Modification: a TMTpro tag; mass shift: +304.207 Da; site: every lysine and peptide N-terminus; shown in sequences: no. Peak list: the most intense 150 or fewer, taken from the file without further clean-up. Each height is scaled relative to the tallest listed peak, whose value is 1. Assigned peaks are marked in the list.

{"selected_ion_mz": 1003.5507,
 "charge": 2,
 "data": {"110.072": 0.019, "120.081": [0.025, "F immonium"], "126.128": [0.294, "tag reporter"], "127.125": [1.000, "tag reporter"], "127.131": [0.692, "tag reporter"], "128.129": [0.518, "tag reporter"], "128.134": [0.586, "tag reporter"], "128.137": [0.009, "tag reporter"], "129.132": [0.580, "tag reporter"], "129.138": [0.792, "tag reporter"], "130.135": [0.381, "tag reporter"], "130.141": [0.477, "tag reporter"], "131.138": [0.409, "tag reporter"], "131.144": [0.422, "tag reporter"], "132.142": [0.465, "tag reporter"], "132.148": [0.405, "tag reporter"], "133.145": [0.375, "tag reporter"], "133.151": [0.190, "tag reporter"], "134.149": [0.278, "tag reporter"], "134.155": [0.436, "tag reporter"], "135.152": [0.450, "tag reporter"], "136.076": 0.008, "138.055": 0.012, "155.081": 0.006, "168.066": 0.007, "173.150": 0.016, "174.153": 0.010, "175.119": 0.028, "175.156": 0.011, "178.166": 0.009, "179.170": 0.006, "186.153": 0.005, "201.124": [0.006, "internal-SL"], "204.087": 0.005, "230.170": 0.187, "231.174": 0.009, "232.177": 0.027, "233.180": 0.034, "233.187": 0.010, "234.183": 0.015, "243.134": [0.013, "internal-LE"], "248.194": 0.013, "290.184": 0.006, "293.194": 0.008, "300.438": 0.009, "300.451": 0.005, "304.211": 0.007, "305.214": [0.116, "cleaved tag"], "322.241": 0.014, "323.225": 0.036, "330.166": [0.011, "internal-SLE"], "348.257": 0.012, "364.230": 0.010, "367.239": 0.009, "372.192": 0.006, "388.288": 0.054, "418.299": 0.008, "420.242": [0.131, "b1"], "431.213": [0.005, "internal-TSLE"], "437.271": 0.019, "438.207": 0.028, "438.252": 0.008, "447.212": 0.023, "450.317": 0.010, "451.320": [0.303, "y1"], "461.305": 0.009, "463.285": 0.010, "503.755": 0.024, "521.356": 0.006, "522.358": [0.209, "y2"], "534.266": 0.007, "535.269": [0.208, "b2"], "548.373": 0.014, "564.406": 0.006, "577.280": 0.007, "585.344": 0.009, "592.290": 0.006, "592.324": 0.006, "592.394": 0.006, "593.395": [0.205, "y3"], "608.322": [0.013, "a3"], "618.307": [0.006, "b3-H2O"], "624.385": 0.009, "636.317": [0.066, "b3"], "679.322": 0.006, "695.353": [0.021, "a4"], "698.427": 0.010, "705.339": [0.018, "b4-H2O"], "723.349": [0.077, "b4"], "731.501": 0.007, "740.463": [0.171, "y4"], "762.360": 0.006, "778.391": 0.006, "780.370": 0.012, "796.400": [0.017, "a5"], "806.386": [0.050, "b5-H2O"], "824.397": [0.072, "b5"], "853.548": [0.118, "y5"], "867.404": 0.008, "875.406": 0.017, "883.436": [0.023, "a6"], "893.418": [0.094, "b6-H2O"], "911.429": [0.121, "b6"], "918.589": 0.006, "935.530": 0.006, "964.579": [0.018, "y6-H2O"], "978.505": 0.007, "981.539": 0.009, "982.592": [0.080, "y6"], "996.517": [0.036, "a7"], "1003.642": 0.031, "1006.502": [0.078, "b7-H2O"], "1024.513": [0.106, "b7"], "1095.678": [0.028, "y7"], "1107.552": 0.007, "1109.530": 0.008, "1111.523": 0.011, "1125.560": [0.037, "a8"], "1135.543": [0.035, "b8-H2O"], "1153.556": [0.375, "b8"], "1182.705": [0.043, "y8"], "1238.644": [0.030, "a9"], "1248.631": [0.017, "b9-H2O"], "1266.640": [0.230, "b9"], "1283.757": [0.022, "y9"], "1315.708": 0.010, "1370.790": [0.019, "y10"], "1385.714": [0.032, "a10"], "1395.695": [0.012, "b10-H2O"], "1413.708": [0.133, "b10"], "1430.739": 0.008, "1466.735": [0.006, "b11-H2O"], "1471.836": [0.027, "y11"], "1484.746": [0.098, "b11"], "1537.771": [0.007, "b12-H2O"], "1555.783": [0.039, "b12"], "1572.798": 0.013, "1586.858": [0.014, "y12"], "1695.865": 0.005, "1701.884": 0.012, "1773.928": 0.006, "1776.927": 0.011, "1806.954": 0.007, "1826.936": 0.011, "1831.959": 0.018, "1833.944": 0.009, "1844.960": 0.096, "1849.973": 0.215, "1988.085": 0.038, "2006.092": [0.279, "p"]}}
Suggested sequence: DDTSTSLELFAAK
Confidence in the match: 0.99
Modifications: only the fixed ones
Theoretical neutral mass: 2005.0865 Da
Precursor error: +0.2 ppm
Explained intensity: 90%
Bonds covered: 12 of 12
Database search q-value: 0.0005
Species: Homo sapiens
Measured neutral mass: 2005.087 Da

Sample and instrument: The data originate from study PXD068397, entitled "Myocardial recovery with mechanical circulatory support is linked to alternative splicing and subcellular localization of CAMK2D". The biological material was derived from Homo sapiens. The proteins had been digested by trypsin. Note that the instrument was Q Exactive HF-X. Note that fragments of known charge are reported as if singly charged.